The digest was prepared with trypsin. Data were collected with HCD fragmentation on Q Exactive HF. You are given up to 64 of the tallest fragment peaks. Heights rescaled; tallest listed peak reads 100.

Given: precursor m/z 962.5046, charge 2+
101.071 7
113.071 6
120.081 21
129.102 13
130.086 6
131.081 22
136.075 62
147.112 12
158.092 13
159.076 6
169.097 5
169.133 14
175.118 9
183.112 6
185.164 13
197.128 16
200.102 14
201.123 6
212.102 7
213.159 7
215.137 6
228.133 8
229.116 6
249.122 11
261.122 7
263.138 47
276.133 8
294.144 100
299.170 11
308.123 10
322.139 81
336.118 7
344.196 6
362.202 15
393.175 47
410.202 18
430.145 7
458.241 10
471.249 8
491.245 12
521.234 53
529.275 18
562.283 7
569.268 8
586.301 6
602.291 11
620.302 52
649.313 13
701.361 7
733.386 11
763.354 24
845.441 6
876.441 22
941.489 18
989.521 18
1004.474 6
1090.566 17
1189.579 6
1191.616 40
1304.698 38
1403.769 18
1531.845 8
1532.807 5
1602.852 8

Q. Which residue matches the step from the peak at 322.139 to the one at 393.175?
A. The residue matching the gap of 71.036 is alanine (A), residue mass 71.037.

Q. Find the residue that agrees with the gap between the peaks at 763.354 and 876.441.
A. For a gap of 113.087, the match is leucine or isoleucine (L/I), with residue mass 113.084.

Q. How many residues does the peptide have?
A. Number of residues: 17.

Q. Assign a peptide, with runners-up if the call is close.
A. (cam)-TYAQVITTLINSAESQK, 0.85

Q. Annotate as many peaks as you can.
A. 101.071 immonium Q, 129.102 y1-H2O, 130.086 y1-NH3, 131.081 a1, 136.075 immonium Y, 147.112 y1, 159.076 b1, 185.164 internal VI-CO, 197.128 internal IT-H2O, 200.102 internal AQ, 213.159 internal VI, 215.137 internal IT, 228.133 internal QV, 294.144 a2, 299.170 internal AQV, 322.139 b2, 344.196 y3-H2O, 362.202 y3, 393.175 b3, 491.245 y4, 521.234 b4, 562.283 y5, 602.291 b5-H2O, 620.302 b5, 649.313 y6, 733.386 b6, 763.354 y7, 876.441 y8, 989.521 y9, 1090.566 y10, 1191.616 y11, 1304.698 y12, 1403.769 y13, 1602.852 y15

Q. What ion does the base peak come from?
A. Identity of m/z 294.144: a2 - the first 2 residues (TY), charge 1+, minus CO.

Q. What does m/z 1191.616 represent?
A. m/z 1191.616 = y11; the last 11 residues (TTLINSAESQK), charge 1+.

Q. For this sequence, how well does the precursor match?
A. Computed m/z 962.5047, giving -0.1 ppm error.

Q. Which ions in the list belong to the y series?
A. y1, y3, y4, y5, y6, y7, y8, y9, y10, y11, y12, y13 and y15.